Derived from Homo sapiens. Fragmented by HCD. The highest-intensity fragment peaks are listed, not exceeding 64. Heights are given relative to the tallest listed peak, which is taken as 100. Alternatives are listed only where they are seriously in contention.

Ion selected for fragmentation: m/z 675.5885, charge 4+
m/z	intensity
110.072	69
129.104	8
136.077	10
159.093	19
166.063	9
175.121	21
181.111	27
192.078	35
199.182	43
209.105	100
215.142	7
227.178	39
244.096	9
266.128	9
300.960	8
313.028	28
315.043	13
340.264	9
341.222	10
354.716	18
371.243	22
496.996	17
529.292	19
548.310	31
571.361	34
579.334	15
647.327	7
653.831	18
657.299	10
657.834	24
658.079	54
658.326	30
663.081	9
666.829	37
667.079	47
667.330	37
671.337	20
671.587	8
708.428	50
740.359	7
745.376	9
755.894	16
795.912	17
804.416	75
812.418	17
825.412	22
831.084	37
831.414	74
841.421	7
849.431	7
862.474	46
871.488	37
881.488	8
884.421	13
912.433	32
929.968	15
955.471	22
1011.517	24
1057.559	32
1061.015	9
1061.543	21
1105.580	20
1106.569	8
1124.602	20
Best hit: AHGSLLMMNHPTNTHWYHSLPVR
Match confidence: high
Monoisotopic mass: 2698.3009 Da
Mass error: +8.9 ppm
Intensity explained: 62%
Protein: DNA oxidative demethylase ALKBH2 (ALKBH2, Q6NS38)
Location: 219-241
Species: Homo sapiens
Neutral mass: 2698.325 Da
Stretches of unproven order: S4-L5, T12-H15, S19-L20, P21-V22
Explained peaks:
* 175.121 = y1
* 371.243 = y3
* 571.361 = y5
* 708.428 = y6
* 354.716 = y6 2+
* 871.488 = y7
* 1057.559 = y8
* 529.292 = y8 2+
* 755.894 = y12 2+
* 804.416 = y13 2+
* 929.968 = y15 2+
* 1061.015 = y17 2+
* 745.376 = y18 3+
* 831.084 = y21 3+
* 657.834 = y22 4+
* 209.105 = b2
* 266.128 = b3
* 579.334 = b6
* 841.421 = b8
* 955.471 = b9
* 795.912 = y13-NH3 2+
* 181.111 = a2
* 671.337 = precursor-NH3 4+
* 199.182 = int(LL-CO)
* 227.178 = int(LL)
* 110.072 = imm(H)
* 136.077 = imm(Y)
* 159.093 = imm(W)
* 658.079 = y22 4+ M+1
* 658.326 = y22 4+ M+2
* 671.587 = precursor-NH3 4+ M+1
* 831.414 = y21 3+ M+1